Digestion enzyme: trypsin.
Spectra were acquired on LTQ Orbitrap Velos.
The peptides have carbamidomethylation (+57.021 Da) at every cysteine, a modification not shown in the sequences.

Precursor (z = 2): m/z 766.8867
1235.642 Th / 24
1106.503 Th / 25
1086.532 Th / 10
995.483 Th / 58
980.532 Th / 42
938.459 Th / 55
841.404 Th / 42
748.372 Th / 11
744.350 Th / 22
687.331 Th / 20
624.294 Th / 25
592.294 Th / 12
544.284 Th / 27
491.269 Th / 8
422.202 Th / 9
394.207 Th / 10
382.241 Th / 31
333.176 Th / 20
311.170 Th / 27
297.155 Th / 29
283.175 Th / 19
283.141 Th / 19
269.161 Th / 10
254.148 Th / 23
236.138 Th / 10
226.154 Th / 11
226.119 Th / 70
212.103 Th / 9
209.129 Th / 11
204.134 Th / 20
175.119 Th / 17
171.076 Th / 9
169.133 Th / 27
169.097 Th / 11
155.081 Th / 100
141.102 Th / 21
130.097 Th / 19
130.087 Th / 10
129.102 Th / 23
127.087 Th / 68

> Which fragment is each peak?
[(204.134, "y2 +GK"), (333.176, "y3 +E"), (687.331, "y7"), (744.350, "y8 +G"), (841.404, "y9 +P"), (938.459, "y10 +P"), (995.483, "y11 +G"), (155.081, "b2 +GP"), (254.148, "b3 +V"), (311.170, "b4 +G"), (129.102, "y1-H2O"), (130.087, "y1-NH3"), (1106.503, "y12-NH3"), (236.138, "b3-H2O"), (127.087, "a2"), (226.154, "a3"), (283.175, "a4"), (141.102, "internal-PA-CO"), (169.097, "internal-PA"), (226.119, "internal-GPA"), (283.141, "internal-QGP")]

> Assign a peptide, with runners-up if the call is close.
1. GPVGVQGPPGPAGEEGK: 0.99

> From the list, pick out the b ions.
b2, b3 and b4.

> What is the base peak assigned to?
m/z 155.081 is b2: the first 2 residues (GP), charge 1+.